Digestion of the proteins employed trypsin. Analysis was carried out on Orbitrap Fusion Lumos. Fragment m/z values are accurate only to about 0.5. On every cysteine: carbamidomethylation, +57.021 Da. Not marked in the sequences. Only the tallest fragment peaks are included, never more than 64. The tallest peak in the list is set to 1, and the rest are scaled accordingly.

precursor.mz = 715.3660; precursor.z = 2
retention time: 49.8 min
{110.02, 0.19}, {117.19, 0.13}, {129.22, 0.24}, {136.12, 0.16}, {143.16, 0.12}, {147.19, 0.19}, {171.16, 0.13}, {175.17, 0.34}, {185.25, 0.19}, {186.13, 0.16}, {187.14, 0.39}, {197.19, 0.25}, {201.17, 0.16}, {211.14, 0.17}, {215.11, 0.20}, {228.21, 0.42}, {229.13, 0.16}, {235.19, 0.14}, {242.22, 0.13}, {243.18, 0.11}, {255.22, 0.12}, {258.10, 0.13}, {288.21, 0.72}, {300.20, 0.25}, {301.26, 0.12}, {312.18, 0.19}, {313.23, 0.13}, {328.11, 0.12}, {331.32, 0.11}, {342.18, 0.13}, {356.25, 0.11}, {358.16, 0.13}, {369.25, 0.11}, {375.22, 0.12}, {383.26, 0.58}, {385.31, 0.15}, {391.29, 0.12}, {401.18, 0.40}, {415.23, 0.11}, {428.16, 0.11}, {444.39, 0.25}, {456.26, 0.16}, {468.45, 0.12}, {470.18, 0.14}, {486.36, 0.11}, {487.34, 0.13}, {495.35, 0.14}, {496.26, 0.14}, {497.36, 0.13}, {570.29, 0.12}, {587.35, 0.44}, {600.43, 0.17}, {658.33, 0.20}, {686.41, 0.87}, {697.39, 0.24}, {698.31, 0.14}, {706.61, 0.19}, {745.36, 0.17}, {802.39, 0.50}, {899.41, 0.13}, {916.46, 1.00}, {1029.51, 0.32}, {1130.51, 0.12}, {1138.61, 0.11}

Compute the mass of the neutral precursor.
A neutral mass of 1428.717 Da follows from (m/z − 1.00728) × 2.

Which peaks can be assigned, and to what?
y9+ at 916.46, y2+ at 288.21, b4-H2O+ at 383.26, y8+ at 802.39, y5+ at 587.35, b4+ at 401.18, b2+ at 187.14, y1+ at 175.17, y10+ at 1029.51, b3+ at 300.20, y6+ at 658.33, p-H2O++ at 706.61, y7+ at 745.36, a6+ at 600.43, y9-NH3+ at 899.41, y11+ at 1130.51, y5-NH3+ at 570.29, a5+ at 486.36

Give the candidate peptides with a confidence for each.
ADITINGSAPSDIR
ID confidence: 99%